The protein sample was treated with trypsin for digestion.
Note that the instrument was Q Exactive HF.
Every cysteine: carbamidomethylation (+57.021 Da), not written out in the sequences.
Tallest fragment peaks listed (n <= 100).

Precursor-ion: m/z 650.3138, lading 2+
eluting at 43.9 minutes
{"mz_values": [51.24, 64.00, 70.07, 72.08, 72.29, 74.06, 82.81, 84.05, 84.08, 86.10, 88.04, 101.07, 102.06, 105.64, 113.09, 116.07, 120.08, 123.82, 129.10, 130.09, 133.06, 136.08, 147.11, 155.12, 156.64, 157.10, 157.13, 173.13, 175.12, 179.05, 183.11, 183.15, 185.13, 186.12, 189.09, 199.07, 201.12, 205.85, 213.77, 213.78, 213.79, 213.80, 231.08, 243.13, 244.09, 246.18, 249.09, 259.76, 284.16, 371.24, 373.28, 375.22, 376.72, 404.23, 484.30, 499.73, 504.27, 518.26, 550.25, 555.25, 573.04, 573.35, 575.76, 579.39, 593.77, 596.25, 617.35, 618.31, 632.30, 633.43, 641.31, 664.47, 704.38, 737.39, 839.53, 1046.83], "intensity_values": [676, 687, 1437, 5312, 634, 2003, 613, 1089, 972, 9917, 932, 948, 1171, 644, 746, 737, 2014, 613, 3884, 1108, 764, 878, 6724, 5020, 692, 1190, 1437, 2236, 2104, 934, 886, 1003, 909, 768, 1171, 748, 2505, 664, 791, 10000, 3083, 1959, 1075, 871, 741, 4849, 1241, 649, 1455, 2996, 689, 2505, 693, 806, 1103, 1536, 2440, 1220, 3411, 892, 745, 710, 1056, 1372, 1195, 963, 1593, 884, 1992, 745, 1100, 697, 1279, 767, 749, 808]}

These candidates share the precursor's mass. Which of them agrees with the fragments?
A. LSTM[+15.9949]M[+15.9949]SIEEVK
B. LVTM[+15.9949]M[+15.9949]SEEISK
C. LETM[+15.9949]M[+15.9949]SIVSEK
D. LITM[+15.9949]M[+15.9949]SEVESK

Candidate A. Matched b and y ion counts: 11 for A, 2 for B, 3 for C and 2 for D.

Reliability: almost certain, 99%
Fragment assignments: 86.10 is Imm-L/I, 147.11 is y1, 72.08 is Imm-V, 246.18 is y2, 129.10 is y1-H2O, 550.25 is y9^2+, 201.12 is b2, 375.22 is y3, 504.27 is y4, 173.13 is a2, 74.06 is Imm-T, 617.35 is y5, 499.73 is y8^2+, 284.16 is b3-H2O, 704.38 is y6, 518.26 is y9-CH4SO^2+, 593.77 is y10^2+, 102.06 is Imm-E, 130.09 is y1-NH3, 641.31 is p-H2O^2+, 84.05 is Imm-E-H2O, 84.08 is Imm-K-NH3, 596.25 is b5, 183.11 is b2-H2O, 618.31 is p-CH4SO^2+